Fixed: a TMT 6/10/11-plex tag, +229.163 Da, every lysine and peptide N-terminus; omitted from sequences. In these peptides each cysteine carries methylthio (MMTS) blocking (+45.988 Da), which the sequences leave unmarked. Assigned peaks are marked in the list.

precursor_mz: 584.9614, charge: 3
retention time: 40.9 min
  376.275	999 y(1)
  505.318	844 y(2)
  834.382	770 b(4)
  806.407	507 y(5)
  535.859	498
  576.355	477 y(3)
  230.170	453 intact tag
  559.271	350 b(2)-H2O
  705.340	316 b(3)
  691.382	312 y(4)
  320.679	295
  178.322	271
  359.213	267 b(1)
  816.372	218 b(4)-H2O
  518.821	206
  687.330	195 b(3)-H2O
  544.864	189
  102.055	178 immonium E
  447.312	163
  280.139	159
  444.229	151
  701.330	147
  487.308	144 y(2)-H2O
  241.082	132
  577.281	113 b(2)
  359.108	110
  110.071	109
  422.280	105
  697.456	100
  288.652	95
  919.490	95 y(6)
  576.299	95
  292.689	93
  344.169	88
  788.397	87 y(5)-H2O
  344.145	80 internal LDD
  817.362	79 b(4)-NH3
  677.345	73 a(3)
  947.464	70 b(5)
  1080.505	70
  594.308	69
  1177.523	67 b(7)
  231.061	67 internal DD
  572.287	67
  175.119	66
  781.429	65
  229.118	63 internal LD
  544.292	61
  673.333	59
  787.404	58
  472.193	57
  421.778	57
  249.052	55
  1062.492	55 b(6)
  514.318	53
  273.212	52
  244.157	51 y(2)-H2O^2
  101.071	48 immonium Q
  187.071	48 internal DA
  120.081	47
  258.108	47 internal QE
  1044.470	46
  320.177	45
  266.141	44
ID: EW(diox)QELDDAEK (90%)
Mods: dioxidation on W2
Precursor mass error: +0.2 ppm
Share of listed intensity explained: 64%
Bonds covered: 9 of 9
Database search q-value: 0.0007
Taxon: Mus musculus
Precursor neutral mass: 1751.862 Da
Order taken from the database: none

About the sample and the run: Sample organism: Mus musculus. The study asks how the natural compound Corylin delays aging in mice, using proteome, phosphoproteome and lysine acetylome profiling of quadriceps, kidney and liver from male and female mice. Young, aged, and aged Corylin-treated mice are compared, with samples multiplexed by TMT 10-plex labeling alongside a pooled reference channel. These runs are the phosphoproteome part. Recorded for this sample: strain: C57BL/6J; material: quadriceps muscle; extract: TiO2 phosphopeptide enrichment (acetyl-lysine flow-through); sex: female; mixed groups: young, aged, aged + Corylin, pooled reference. Protease: trypsin. These spectra were measured on Orbitrap Fusion Lumos.